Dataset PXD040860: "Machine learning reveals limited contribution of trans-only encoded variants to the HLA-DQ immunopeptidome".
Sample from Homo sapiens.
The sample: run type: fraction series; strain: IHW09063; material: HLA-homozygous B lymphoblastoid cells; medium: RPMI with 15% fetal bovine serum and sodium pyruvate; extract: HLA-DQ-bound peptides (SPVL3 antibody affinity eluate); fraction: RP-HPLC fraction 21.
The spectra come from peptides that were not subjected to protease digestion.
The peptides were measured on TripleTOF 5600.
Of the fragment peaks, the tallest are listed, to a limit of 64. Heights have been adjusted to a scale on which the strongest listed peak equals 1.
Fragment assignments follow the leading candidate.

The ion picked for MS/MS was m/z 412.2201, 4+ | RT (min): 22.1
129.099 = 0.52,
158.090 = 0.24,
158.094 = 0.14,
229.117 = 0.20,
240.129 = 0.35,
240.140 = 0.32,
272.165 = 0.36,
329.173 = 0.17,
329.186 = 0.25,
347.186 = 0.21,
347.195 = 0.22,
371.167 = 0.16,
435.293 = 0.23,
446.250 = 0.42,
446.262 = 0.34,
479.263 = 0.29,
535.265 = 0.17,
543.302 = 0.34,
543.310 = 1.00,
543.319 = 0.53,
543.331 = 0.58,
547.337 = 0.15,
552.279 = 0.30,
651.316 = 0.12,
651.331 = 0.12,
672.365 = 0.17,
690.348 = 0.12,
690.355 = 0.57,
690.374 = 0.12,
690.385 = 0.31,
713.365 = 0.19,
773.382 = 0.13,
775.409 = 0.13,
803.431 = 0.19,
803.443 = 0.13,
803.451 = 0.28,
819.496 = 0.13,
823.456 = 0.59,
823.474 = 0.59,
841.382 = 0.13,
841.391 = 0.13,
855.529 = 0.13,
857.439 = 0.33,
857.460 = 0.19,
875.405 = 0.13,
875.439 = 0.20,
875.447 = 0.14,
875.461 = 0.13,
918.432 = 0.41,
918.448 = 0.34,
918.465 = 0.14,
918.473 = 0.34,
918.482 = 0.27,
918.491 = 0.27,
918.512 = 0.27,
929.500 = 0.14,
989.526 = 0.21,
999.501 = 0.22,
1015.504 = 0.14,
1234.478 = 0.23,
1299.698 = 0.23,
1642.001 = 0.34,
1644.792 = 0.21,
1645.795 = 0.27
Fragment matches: 158.094 -> a(2), 272.165 -> y(5)^2+, 329.186 -> y(3)-18, 347.195 -> y(3), 446.262 -> y(4), 543.302 -> y(10)^2+, 543.310 -> y(5), 552.279 -> b(10)^2+, 857.439 -> b(8)-18, 875.439 -> b(8), 929.500 -> y(9), 1299.698 -> b(12)
Candidate peptides:
1. NADLFRGTLDPVEKA: high
Theoretical neutral mass: 1644.8471 Da; Explained intensity: 23%; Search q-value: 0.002; Source protein: Heat shock cognate 71 kDa protein (HSPA8, P11142)